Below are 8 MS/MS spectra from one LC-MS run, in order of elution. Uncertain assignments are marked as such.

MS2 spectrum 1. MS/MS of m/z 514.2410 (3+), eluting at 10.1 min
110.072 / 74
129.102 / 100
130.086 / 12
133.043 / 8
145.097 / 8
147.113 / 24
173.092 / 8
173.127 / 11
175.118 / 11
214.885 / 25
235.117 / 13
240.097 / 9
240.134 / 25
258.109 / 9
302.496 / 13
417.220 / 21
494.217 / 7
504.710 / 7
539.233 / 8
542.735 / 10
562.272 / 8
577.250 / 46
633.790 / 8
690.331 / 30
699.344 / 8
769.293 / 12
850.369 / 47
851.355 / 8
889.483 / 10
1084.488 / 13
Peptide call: KEQAPHC(+57.02)IC(+57.02)ANGR, probability 99%
Protein match: Alpha-2-macroglobulin (A2M, P01023)
Precursor neutral mass: 1539.701 Da
Matched peaks: 110.07 [immonium H], 133.04 [immonium C(cam)], 175.12 [y1+], 235.12 [int. PH], 240.10 [int. EQ-H2O], 240.13 [b2-H2O+], 258.11 [int. EQ], 417.22 [y4+], 494.22 [y8++], 542.74 [y9++], 577.25 [y5+], 690.33 [y6+], 850.37 [y7+], 1084.49 [y9+]

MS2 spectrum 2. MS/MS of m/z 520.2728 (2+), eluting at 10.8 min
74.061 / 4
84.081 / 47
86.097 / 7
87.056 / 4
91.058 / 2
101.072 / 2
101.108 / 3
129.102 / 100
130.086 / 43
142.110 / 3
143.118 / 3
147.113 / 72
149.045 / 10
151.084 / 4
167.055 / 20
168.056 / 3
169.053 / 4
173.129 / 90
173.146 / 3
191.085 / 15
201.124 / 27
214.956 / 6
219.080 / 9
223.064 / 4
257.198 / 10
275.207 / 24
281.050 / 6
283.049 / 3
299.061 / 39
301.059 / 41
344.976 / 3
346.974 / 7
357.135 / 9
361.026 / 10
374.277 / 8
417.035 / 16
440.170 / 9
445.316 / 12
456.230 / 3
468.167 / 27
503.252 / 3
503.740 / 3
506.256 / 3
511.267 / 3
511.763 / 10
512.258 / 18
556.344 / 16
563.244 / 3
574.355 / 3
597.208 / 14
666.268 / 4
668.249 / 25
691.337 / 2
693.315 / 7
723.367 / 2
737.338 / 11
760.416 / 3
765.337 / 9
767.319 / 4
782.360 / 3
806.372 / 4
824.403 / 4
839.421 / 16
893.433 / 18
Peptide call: SLNEEAVKK plus a sodium ion in place of a proton (+21.982 Da), site not determined, probability 90%
Protein match: Alpha-2-macroglobulin (A2M, P01023)
Precursor neutral mass: 1038.531 Da
Matched peaks: 84.08 [immonium K-NH3], 86.10 [immonium L/I], 87.06 [immonium N], 101.11 [immonium K], 129.10 [y1-H2O+], 130.09 [y1-NH3+], 147.11 [y1+], 173.13 [a2+], 201.12 [b2+], 257.20 [y2-H2O+], 275.21 [y2+], 374.28 [y3+], 445.32 [y4+], 511.27 [prec-H2O++], 511.76 [prec-NH3++], 556.34 [y5-H2O+], 574.36 [y5+], 666.27 [b6+], 737.34 [a7+], 765.34 [b7+], 839.42 [y7+], 893.43 [b8+]

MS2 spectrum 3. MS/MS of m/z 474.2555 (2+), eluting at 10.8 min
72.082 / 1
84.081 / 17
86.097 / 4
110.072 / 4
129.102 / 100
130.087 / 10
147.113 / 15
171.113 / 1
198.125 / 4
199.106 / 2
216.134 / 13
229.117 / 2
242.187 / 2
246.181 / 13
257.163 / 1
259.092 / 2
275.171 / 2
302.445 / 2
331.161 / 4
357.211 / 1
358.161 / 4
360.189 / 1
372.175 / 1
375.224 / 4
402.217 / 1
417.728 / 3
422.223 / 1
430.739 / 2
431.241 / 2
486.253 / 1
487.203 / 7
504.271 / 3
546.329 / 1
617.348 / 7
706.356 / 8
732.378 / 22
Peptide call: SKDLEEVK, probability 99%
Protein match: Apolipoprotein A-I (APOA1, P02647)
Precursor neutral mass: 946.496 Da
Matched peaks: 72.08 [immonium V], 84.08 [immonium K-NH3], 86.10 [immonium L/I], 129.10 [y1-H2O+], 130.09 [y1-NH3+], 147.11 [y1+], 198.13 [b2-H2O+], 199.11 [b2-NH3+], 216.13 [b2+], 246.18 [y2+], 331.16 [b3+], 357.21 [y3-H2O+], 358.16 [int. DLE], 372.18 [int. LEE], 375.22 [y3+], 422.22 [y7-NH3++], 430.74 [y7++], 431.24 [y7++ isotope], 486.25 [y4-H2O+], 487.20 [int. DLEE], 504.27 [y4+], 617.35 [y5+], 732.38 [y6+]

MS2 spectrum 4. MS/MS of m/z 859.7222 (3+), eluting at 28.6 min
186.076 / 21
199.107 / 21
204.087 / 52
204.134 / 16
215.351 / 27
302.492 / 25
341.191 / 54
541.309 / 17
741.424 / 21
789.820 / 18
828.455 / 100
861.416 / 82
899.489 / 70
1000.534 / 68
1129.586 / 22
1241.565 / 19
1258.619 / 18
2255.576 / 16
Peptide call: PTETNKAEQC(+57.02)C(+57.02)EETASSISLHGK, probability 90%
Protein match: Complement component C9 (C9, P02748)
Precursor neutral mass: 2576.145 Da
Matched peaks: 199.11 [b2+], 204.13 [y2+], 341.19 [y3+], 541.31 [y5+], 741.42 [y7+], 828.46 [y8+], 899.49 [y9+], 1000.53 [y10+], 1129.59 [y11+], 1258.62 [y12+]

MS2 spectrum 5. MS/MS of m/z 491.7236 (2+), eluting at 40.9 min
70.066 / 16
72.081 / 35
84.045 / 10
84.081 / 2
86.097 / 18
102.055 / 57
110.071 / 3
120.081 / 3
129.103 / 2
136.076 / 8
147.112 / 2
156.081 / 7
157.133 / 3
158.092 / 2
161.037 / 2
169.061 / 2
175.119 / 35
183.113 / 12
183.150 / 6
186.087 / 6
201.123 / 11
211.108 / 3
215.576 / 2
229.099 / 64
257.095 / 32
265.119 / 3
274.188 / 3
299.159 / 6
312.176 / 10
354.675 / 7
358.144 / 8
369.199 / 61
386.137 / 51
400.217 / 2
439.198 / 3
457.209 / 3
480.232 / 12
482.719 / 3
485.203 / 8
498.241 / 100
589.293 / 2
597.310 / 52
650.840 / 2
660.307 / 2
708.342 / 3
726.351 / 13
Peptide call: C(+39.99)LEVEGHR, probability 75%; else another sequence or form, probability 25%
Precursor neutral mass: 981.433 Da
Matched peaks: 72.08 [immonium V], 84.05 [immonium E-H2O], 86.10 [immonium L/I], 102.06 [immonium E], 110.07 [immonium H], 158.09 [y1-NH3+], 175.12 [y1+], 229.10 [a2+], 257.10 [b2+], 299.16 [y5++], 312.18 [y2+], 354.68 [y6-H2O++], 358.14 [a3+], 369.20 [y3+], 386.14 [b3+], 457.21 [a4+], 480.23 [y4-H2O+], 482.72 [prec-H2O++], 485.20 [b4+], 498.24 [y4+], 597.31 [y5+], 708.34 [y6-H2O+], 726.35 [y6+]

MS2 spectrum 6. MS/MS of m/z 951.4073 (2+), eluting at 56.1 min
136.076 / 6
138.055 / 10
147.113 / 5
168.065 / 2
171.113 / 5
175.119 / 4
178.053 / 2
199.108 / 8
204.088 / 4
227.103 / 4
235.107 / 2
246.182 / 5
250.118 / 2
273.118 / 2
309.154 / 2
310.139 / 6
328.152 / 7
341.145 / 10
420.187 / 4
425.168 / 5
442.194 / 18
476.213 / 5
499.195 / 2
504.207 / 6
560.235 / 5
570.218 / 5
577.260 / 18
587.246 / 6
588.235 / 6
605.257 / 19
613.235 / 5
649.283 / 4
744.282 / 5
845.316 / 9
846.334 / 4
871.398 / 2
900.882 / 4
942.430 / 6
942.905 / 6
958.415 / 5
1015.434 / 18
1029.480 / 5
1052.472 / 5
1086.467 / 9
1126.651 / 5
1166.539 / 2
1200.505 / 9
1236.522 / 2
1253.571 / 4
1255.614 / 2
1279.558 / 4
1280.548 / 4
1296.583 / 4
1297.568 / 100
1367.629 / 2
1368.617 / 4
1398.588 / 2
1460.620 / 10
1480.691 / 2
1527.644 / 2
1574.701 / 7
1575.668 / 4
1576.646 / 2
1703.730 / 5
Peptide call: TPENYPNAGLTMN(+0.98)YC(+57.02)R, probability 90%
Protein match: Plasminogen (PLG, P00747)
Precursor neutral mass: 1900.800 Da
Matched peaks: 136.08 [immonium Y], 171.11 [a2+], 175.12 [y1+], 199.11 [b2+], 227.10 [int. PE], 310.14 [b3-H2O+], 328.15 [b3+], 341.15 [int. PEN], 425.17 [b4-NH3+], 442.19 [b4+], 504.21 [int. PENY], 577.26 [a5+], 587.25 [b5-H2O+], 588.24 [b5-NH3+], 605.26 [b5+], 613.24 [y4+], 649.28 [y11++], 744.28 [y5+], 845.32 [y6+], 900.88 [y15++], 942.91 [prec-NH3++], 958.42 [y7+], 1015.43 [y8+], 1086.47 [y9+], 1200.51 [y10+], 1279.56 [y11-H2O+], 1280.55 [y11-NH3+], 1297.57 [y11+], 1460.62 [y12+], 1574.70 [y13+], 1703.73 [y14+]

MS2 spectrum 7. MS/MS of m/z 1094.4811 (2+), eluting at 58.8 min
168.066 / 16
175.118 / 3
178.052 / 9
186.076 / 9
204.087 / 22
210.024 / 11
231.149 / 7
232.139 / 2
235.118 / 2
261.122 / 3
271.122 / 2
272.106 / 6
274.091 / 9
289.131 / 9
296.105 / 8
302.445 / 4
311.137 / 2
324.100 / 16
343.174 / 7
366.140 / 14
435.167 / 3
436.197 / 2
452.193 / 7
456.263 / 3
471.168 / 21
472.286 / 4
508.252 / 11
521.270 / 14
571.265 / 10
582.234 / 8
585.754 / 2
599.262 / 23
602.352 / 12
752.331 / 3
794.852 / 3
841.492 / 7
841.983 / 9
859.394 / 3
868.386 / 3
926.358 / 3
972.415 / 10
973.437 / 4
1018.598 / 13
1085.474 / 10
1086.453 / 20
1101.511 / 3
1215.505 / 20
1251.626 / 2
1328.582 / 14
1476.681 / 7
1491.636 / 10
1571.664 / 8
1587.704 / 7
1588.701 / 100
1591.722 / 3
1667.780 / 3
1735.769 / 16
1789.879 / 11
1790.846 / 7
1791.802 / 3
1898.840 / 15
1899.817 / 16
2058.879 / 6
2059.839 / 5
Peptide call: KC(+57.02)YFPYLENGYN(+0.98)QNYGR with an M+1 precursor, probability 90%
Precursor neutral mass: 2186.948 Da (M+1 peak)
Matched peaks: 175.12 [y1+], 232.14 [y2+], 261.12 [int. PY], 271.12 [b2-H2O+], 272.11 [b2-NH3+], 289.13 [b2+], 296.11 [int. C(+57.02)Y-CO], 311.14 [int. YF], 324.10 [int. C(+57.02)Y], 435.17 [b3-NH3+], 452.19 [b3+], 471.17 [int. C(+57.02)YF], 521.27 [int. FPYL], 571.27 [a4+], 582.23 [b4-NH3+], 599.26 [b4+], 752.33 [y6+], 794.85 [y13++], 868.39 [y14++], 972.42 [y8+], 1085.47 [prec-NH3++], 1086.45 [y9+], 1101.51 [b8+], 1215.51 [y10+], 1328.58 [y11+], 1491.64 [y12+], 1571.66 [y13-NH3+], 1588.70 [y13+], 1735.77 [y14+], 1898.84 [y15+], 2058.88 [y16+]

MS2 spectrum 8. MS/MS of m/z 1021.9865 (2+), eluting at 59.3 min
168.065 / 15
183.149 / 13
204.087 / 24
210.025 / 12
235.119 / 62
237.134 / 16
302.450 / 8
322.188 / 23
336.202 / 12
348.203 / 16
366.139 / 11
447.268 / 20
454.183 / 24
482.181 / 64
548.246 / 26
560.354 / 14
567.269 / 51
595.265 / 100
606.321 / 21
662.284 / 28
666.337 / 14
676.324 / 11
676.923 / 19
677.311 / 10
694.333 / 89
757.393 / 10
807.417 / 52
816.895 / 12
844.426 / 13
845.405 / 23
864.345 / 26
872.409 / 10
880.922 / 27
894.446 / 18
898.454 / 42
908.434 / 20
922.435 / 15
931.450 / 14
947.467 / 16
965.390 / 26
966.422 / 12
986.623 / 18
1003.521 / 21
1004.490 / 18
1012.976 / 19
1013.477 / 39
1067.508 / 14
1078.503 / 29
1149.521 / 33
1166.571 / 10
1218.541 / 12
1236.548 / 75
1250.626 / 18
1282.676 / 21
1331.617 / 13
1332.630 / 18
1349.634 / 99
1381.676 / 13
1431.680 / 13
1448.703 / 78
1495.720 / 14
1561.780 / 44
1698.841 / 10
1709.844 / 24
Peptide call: C(+57.02)SPHLVLSALTSDNHGATY, probability 99%
Protein match: Hemopexin (HPX, P02790)
Precursor neutral mass: 2041.958 Da
Matched peaks: 235.12 [int. PH], 348.20 [int. PHL], 447.27 [int. PHLV], 454.18 [a4+], 482.18 [b4+], 548.25 [y5+], 560.35 [int. PHLVL], 567.27 [a5+], 595.27 [b5+], 662.28 [y6+], 666.34 [a6+], 676.32 [b6-H2O+], 694.33 [b6+], 807.42 [b7+], 816.90 [b15++], 845.41 [b16++], 864.35 [y8+], 872.41 [b17-NH3++], 880.92 [b17++], 894.45 [b8+], 898.45 [y17++], 922.44 [b18-H2O++], 931.45 [b18++], 947.47 [b9-H2O+], 965.39 [y9+], 1012.98 [prec-H2O++], 1013.48 [prec-NH3++], 1149.52 [y11+], 1218.54 [y12-H2O+], 1236.55 [y12+], 1331.62 [y13-H2O+], 1332.63 [y13-H2O+ isotope], 1349.63 [y13+], 1381.68 [b13+], 1431.68 [y14-NH3+], 1448.70 [y14+], 1495.72 [b14+], 1561.78 [y15+], 1698.84 [y16+]

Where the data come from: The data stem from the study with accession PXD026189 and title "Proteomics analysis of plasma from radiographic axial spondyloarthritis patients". The sample under study is from Homo sapiens. The proteins had been digested by trypsin. The instrument used was Q Exactive HF.